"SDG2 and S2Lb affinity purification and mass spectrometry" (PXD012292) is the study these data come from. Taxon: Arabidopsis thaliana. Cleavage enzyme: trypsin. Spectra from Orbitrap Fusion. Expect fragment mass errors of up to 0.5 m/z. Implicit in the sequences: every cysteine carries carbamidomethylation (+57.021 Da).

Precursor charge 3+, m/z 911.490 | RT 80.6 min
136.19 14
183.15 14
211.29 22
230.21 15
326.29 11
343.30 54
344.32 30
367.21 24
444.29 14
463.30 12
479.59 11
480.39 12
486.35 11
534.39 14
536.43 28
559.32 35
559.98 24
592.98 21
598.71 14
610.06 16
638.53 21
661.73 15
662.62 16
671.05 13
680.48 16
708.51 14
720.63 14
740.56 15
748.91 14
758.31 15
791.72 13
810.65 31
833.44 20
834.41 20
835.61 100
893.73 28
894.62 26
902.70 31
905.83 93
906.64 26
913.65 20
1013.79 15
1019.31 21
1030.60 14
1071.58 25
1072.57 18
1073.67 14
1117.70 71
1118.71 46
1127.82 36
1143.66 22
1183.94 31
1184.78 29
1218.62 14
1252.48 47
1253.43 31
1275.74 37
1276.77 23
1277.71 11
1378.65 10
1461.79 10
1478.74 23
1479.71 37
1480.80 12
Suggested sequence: TQHLDLSYLLSSVGTPSLSSTEIRK, strong, 90%
Modified residues: none
Chemical formula: C119H198N32O41
Monoisotopic mass: 2731.4392 Da
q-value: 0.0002
Observed mass: 2731.448 Da
Annotated peaks: imm Y = 136.19, b2 = 230.21, b3 = 367.21, b4-NH3 = 463.30, b4 = 480.39, b9++ = 536.43, y10++ = 559.32, b10++ = 592.98, y11++ = 610.06, y12++ = 638.53, b12-H2O++ = 671.05, b6 = 708.51, b13-H2O++ = 720.63, b14-H2O++ = 748.91, b14++ = 758.31, y23+++ = 835.61, parent-H2O+++ = 905.83, b9 = 1071.58, b9 iso1 = 1072.57, y10 = 1117.70, y10 iso1 = 1118.71, y22++ = 1183.94, y11 = 1218.62, y23++ = 1252.48, y12 = 1275.74, y12 iso1 = 1276.77, y14 = 1461.79